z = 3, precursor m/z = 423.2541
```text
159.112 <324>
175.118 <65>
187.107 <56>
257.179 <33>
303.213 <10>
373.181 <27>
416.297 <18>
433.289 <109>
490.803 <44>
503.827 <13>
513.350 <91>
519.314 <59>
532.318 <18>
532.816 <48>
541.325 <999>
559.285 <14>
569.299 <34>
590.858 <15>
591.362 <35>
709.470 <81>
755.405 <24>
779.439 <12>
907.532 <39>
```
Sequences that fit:
#1 SVTDRPVPIKR (0.99)
PTMs: none | Share of listed intensity explained: 91% | Bonds covered: 9 of 10 | Precursor neutral mass: 1266.740 Da | Cleavage: one end was not made by the enzyme | Order not fixed by the main ion series: P6-V7
Explained peaks:
mz,ion
159.112,a2
175.118,y1
187.107,b2
257.179,y4(2+)
303.213,y2
373.181,int. TDR
416.297,y3
433.289,y7(2+)
490.803,y8(2+)
513.350,y4
532.318,y9-H2O(2+)
532.816,y9-NH3(2+)
541.325,y9(2+)
559.285,b5
590.858,y10(2+)
709.470,y6
755.405,b7

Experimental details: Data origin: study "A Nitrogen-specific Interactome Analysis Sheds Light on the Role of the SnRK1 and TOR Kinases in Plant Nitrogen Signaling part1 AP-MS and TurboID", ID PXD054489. Biological source: Arabidopsis thaliana. Experimental condition: strain: PSB-D cell culture; material: cell suspension culture cells. Protease: trypsin. What were the spectra measured on? Q Exactive.